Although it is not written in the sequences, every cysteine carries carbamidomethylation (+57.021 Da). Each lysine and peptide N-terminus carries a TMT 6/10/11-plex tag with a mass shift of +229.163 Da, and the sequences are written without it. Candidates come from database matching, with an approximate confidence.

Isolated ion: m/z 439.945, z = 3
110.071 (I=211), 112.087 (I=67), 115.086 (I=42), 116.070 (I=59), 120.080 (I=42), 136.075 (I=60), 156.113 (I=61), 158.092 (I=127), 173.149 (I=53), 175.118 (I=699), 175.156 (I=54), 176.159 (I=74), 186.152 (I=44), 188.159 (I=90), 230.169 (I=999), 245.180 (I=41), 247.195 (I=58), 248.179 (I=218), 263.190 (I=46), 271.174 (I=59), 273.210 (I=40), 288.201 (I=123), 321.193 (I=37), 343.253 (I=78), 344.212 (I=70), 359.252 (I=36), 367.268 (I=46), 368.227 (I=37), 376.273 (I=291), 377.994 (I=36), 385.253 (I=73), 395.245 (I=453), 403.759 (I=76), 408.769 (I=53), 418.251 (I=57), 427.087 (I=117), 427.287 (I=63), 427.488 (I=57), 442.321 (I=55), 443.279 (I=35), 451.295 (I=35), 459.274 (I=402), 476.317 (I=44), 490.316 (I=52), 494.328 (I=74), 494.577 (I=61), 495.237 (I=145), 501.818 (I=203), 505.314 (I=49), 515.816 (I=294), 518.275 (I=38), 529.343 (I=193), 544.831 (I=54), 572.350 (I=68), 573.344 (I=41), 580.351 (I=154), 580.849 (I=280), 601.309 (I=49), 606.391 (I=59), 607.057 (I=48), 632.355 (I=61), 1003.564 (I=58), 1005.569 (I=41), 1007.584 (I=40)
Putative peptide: SKDQLIR
ID confidence: 85%
Also possible: none of these (15%)
Calculated monoisotopic mass: 1316.8182 Da
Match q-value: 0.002
What each peak is: 230.169 is cleaved tag; 175.118 is y_1; 395.245 is b_3^2+; 459.274 is b_4^2+; 515.816 is b_5^2+; 529.343 is y_4; 158.092 is y_1-NH3; 288.201 is y_2; 112.087 is imm R-NH3; 271.174 is y_2-NH3

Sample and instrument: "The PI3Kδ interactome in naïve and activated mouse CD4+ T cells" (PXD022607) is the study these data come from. The specimen is from Mus musculus. The enzyme used for digestion was trypsin. Measured on Q Exactive Plus (HCD).